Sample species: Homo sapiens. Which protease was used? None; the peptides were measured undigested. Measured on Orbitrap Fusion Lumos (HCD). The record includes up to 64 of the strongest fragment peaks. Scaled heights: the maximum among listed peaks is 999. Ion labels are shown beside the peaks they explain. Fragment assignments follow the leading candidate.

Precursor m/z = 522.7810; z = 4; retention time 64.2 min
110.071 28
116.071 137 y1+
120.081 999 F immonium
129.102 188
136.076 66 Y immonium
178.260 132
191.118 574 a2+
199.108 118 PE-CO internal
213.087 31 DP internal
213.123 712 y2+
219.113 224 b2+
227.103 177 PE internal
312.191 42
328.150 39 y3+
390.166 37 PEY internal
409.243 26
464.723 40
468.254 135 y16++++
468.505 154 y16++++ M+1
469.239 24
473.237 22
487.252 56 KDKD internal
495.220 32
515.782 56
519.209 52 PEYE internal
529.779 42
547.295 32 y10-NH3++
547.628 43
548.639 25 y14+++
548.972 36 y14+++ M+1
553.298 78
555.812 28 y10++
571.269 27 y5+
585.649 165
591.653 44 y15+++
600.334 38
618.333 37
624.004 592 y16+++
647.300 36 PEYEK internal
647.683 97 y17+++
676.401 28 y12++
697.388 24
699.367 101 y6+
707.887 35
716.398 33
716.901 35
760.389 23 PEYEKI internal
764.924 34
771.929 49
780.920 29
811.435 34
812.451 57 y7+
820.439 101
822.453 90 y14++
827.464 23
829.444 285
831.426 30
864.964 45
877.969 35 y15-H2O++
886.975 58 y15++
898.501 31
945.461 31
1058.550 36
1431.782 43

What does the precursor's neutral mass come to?
Multiplying (m/z − 1.00728) by 4 gives a neutral mass of 2087.095 Da.

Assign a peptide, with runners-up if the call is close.
FAPEYEKIANILKDKDPP (very high)